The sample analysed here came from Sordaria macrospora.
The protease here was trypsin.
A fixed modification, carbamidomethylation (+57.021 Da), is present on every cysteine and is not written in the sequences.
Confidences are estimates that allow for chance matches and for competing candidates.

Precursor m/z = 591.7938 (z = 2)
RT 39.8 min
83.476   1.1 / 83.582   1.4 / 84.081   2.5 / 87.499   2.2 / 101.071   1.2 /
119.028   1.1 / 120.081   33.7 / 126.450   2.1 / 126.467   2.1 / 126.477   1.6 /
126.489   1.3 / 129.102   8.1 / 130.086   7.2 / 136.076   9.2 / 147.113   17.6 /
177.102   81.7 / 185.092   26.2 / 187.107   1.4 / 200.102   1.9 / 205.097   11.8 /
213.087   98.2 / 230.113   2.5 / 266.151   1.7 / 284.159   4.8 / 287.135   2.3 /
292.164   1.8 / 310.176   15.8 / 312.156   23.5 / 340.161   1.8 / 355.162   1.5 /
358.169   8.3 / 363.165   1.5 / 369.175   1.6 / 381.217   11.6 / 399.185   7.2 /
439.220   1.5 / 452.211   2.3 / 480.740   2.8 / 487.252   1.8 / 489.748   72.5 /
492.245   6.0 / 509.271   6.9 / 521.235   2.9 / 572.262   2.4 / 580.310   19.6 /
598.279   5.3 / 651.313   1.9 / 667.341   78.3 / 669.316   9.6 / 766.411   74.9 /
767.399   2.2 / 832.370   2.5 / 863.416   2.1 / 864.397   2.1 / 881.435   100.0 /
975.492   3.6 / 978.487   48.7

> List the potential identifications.
GFPDVSAQAYK (confident, 99%)

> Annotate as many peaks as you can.
imm. K-NH3 (84.081), imm. Q (101.071), imm. F (120.081), y(1)-H2O (129.102), y(1)-NH3 (130.086), imm. Y (136.076), y(1) (147.113), a(2) (177.102), int. PD-CO (185.092), int. VS (187.107), int. AQ (200.102), b(2) (205.097), int. PD (213.087), int. SAQ (287.135), y(2)-H2O (292.164), y(2) (310.176), int. PDV (312.156), int. SAQA (358.169), int. QAY (363.165), y(3) (381.217), int. PDVS (399.185), y(9)-H2O++ (480.740), y(9)++ (489.748), y(4)-NH3 (492.245), y(4) (509.271), y(5) (580.310), int. PDVSAQ (598.279), y(6) (667.341), y(7) (766.411), y(8) (881.435), y(9) (978.487)